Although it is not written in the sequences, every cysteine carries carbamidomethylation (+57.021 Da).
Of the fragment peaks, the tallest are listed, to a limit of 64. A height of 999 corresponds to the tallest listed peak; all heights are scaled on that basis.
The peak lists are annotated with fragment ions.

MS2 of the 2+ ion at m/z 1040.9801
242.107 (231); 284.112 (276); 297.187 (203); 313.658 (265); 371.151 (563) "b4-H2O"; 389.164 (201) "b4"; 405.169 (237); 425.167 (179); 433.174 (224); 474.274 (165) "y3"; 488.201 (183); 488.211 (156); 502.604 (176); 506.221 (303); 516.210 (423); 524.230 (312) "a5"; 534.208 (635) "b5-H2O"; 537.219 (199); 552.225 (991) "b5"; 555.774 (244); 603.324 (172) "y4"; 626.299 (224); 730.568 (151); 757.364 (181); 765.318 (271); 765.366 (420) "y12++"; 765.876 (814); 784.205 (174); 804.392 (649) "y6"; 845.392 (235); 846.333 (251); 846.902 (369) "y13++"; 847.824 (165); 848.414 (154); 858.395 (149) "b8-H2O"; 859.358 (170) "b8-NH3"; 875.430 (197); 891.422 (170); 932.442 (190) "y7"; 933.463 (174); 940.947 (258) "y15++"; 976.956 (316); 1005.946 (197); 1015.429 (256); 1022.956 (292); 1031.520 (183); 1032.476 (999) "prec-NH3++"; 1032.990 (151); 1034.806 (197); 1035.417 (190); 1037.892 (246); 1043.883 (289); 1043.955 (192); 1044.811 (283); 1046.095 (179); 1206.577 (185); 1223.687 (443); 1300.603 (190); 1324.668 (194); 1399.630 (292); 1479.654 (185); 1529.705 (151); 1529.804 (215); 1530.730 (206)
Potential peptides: {"EATSYPNLCLQNSEWLR": 0.90}
Mods: only the fixed ones
Share of listed intensity explained: 35%
Bonds covered: 7 of 16
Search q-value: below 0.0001
Order not shown by the fragments: E1-A2, T3-S4, P6-L10, N12-S13, W15-R17

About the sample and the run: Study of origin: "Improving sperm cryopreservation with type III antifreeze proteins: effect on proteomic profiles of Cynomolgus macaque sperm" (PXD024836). Recorded for this sample: organism: Macaca fascicularis; material: sperm. Protease: trypsin. These spectra were measured on timsTOF Pro.